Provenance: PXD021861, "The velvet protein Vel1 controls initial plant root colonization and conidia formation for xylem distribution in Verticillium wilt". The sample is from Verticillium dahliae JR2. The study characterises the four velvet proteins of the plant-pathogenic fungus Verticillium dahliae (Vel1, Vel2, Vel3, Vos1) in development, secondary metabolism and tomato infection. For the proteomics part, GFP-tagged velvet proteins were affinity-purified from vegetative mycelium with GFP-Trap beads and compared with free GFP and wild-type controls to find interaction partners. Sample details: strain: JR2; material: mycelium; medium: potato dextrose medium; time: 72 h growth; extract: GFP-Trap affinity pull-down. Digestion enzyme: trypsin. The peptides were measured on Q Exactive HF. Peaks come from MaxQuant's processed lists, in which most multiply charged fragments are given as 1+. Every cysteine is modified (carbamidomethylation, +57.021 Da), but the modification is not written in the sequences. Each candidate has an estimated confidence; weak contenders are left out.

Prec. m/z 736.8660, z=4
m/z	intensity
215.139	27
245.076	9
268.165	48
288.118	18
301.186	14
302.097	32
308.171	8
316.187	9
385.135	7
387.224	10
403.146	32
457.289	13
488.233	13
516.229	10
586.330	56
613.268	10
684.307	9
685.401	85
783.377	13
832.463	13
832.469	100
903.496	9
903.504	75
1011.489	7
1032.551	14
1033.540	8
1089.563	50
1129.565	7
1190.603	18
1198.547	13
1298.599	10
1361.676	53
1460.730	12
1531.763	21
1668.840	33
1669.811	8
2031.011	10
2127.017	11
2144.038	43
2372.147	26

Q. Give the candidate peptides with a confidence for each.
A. ATITGEDINDFVHAVGNTGEAFVERPGK
Probability: 99%

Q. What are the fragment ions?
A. 832.47 -> y7; 685.40 -> y6; 903.50 -> y8; 586.33 -> y5; 1361.68 -> y13; 1089.56 -> y10; 268.17 -> b3-H2O; 2144.04 -> y20; 1668.84 -> y16; 302.10 -> GED internal; 403.15 -> TGED internal; 215.14 -> TI internal; 2372.15 -> y22; 1531.76 -> y15; 1190.60 -> y11; 288.12 -> TGE internal; 1032.55 -> y9; 301.19 -> y3; 783.38 -> b8-H2O; 457.29 -> y4; 1460.73 -> y14; 2127.02 -> y20-NH3; 387.22 -> b4; 245.08 -> ED internal; 316.19 -> TIT internal; 308.17 -> VHA internal

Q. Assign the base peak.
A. m/z 832.469 corresponds to y7, i.e. the last 7 residues (FVERPGK), charge 1+.

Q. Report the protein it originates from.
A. Fatty acid synthase subunit beta (VDGE_00631, A0A444S966), residues 1367 to 1394 (shared; other genes: 1).